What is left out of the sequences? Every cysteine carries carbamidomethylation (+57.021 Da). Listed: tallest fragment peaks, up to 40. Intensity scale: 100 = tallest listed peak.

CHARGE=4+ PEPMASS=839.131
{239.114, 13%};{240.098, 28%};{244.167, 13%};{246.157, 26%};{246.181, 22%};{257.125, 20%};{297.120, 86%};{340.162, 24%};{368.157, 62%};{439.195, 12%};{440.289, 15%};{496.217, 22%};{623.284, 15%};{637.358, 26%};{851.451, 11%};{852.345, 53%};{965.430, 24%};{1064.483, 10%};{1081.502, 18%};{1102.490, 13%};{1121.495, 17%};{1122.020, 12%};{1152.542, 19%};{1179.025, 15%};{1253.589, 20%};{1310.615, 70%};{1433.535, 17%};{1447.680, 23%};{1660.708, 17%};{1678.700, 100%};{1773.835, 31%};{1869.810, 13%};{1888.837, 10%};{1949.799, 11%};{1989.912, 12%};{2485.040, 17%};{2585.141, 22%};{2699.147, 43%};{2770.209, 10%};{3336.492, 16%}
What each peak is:
y2 +VK	246.181
y5 +YEV	637.358
y7 +VD	851.451
y9 +DD	1081.502
y10 +A	1152.542
y11 +T	1253.589
y12 +G	1310.615
y13 +H	1447.680
y17	1773.835
y18 +D	1888.837
y19 +T	1989.912
y25	2585.141
y27 +GQ	2770.209
b2 +QQ	257.125
y9-NH3	1064.483
b2-H2O	239.114
b2-NH3	240.098
b3-NH3	297.120
b4-NH3	368.157
b5-NH3	439.195
b6-NH3	496.217
b8-H2O	623.284
b27-H2O	2485.040
b29-H2O	2699.147
Potential peptides: {"QQGAAGAGQTQDGGHTDAGPTHGTADDVDYEVVK": "90%"}
Mods: none; Elemental formula: C137H209N43O56; Intensity explained: 62%; Protein match: Chaperone protein DnaK (dnaK, A0A0B7GVT9); Observed mass: 3352.495 Da

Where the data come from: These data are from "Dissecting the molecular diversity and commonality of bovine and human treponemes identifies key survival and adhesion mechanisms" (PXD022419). Sample details: organism: Treponema phagedenis; material: cell pellet. The protein sample was treated with trypsin for digestion. Analysis was carried out on Q Exactive.